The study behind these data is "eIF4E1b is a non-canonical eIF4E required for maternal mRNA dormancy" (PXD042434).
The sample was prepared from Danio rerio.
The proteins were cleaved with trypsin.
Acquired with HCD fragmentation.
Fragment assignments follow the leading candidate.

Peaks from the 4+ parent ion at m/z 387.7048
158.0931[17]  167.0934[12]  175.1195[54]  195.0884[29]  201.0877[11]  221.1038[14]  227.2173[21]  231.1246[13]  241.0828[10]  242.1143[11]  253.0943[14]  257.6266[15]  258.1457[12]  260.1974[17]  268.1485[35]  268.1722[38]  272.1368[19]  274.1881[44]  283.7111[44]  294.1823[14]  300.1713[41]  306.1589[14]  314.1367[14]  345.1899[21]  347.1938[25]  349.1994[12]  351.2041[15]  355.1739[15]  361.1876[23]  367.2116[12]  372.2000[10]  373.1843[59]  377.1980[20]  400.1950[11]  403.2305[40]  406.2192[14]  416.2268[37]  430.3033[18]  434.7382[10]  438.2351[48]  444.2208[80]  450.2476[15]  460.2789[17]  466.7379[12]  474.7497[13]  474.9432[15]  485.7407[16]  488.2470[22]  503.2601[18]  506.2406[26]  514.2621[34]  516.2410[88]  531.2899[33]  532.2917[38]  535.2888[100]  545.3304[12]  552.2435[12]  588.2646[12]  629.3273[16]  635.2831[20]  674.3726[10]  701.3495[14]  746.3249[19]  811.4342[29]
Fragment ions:
260.1974 y2 +LK
430.3033 y4 +GL
545.3304 y5 +N[Deamidated]
674.3726 y6 +E
811.4342 y7 +H
406.2192 y7 2+
474.7497 y8 2+ +H
503.2601 y9 2+ +G
272.1368 b2 +RD
373.1843 b3 +T
444.2208 b4 +A
588.2646 b11 2+
701.3495 b13 2+ +LL
355.1739 b3-H2O
345.1899 a3
416.2268 a4
Matches: {"RDTAVGHHEN[Deamidated]GLLK": "99%"}
PTMs: deamidation on N10; Elemental formula: C65H106N22O22; Theoretical neutral mass: 1546.7852 Da; Mass error: +3.2 ppm; Intensity explained: 25%; Protein: Translocating chain-associated membrane protein (tram2, Q802X7); Location: 343-356; Organism: Danio rerio